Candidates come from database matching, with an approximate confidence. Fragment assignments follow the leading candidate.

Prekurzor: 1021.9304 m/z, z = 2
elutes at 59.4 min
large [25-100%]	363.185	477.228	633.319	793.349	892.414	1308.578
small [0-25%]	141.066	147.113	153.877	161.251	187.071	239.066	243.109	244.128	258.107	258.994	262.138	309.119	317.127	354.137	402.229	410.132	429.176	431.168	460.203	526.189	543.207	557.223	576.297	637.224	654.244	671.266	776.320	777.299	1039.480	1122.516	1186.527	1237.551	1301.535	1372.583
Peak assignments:
mz,ion
147.113,y(1)+
262.138,y(2)+
363.185,y(3)+
477.228,y(4)+
576.297,y(5)+
633.319,y(6)+
793.349,y(7)+
892.414,y(8)+
1039.480,y(9)+
1186.527,y(10)+
1301.535,y(11)+
1372.583,y(12)+
187.071,b(2)+
258.107,b(3)+
429.176,b(5)+
543.207,b(6)+
671.266,b(7)+
244.128,y(2)-H2O+
460.203,y(4)-NH3+
776.320,y(7)-NH3+
1122.516,y(10)-CH4SO+
1237.551,y(11)-CH4SO+
1308.578,y(12)-CH4SO+
354.137,b(4)-H2O+
526.189,b(6)-NH3+
654.244,b(7)-NH3+
243.109,NQ internal
317.127,VC[Carbamidomethyl]G internal
410.132,DM[Oxidation]F internal
431.168,C[Carbamidomethyl]GVN internal
Putative peptide: ADANGNQADM[Oxidation]FVC[Carbamidomethyl]GVNTDK
ID confidence: 99%
Could also be: none in contention
Calculated monoisotopic mass: 2041.8470 Da
Mass error: -0.3 ppm
Observed mass: 2041.846 Da
Order taken from the database: A1-D2, N4-G5

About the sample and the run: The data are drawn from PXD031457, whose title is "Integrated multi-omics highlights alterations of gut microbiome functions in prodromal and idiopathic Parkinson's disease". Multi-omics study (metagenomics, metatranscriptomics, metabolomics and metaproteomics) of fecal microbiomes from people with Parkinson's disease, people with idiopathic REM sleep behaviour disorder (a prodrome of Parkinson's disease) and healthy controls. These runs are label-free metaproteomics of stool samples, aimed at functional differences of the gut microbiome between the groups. Sample conditions: organism: human gut metagenome; material: feces. Proteolysis: trypsin. Mass spectrometer: Q Exactive HF.